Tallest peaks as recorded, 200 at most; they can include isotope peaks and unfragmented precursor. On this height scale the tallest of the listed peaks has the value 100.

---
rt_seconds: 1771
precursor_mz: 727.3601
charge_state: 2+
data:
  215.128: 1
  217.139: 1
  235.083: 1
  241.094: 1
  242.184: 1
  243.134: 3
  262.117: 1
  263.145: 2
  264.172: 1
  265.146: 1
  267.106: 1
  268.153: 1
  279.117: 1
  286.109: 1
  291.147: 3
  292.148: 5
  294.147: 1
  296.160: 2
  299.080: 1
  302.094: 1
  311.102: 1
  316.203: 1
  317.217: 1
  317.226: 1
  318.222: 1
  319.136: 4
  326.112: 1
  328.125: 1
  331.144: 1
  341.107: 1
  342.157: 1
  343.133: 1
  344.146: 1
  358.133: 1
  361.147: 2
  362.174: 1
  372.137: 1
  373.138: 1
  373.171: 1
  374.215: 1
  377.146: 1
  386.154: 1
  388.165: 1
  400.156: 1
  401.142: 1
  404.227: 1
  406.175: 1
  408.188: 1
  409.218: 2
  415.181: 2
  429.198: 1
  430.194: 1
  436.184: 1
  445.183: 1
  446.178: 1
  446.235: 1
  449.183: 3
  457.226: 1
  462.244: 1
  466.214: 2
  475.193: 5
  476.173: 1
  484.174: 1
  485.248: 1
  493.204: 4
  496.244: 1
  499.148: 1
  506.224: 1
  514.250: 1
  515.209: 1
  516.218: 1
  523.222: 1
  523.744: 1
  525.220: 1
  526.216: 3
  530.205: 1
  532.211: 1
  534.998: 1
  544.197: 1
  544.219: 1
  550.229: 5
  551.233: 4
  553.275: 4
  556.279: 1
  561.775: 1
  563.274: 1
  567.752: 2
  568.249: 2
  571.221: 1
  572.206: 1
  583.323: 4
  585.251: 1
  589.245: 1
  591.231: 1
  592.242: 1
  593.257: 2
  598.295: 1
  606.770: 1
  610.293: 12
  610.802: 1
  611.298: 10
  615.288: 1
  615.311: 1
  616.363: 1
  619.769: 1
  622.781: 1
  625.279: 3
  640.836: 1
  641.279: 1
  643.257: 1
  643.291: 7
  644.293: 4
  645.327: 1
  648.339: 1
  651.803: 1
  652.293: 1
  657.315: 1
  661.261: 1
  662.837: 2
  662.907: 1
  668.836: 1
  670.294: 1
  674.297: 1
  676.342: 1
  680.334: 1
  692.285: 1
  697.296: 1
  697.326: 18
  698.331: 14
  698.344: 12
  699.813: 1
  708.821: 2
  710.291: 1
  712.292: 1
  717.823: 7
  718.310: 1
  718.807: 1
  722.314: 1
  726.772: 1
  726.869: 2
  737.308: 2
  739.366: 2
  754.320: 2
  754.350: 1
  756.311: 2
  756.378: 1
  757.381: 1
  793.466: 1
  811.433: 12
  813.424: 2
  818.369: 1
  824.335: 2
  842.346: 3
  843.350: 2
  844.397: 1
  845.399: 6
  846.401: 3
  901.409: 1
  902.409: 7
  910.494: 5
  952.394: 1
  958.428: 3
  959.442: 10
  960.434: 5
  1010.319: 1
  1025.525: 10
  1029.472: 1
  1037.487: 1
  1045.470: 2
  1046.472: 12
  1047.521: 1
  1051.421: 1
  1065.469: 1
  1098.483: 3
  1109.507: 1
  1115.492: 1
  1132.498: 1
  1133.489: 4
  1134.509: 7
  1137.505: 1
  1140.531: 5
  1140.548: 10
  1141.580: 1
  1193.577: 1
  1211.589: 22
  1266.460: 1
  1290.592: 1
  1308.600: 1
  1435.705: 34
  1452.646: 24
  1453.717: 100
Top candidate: EIADDVIDHEGLK - high
Formula: C62H100N16O24
Precursor error: -2.7 ppm
Share of listed intensity explained: 37%
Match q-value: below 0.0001
Protein: DNA-directed RNA polymerase subunit omega (rpoZ, B8H618)
Position in protein: 52-64
Taxon: Caulobacter vibrioides
Interpreted peaks: 317.22 y3; 583.32 y5; 698.34 y6; 811.43 y7; 910.49 y8; 1025.53 y9; 1140.55 y10; 1211.59 y11; 662.84 y12 2+; 243.13 b2; 429.20 b4; 544.22 b5; 643.29 b6; 756.38 b7; 1137.51 b10; 242.18 y2-H2O; 680.33 y6-H2O; 561.78 y10-H2O 2+; 1193.58 y11-H2O; 296.16 b3-H2O; 526.22 b5-H2O; 625.28 b6-H2O; 1109.51 a10; 1453.72 p; 415.18 int(IADD); 644.29 b6 isotope

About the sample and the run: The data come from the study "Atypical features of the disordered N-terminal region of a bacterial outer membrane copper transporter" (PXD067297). Material from Caulobacter vibrioides NA1000 was analysed. Sample details: strain: NA1000; medium: PYE. The proteins underwent trypsin digestion. Instrument used: timsTOF Pro.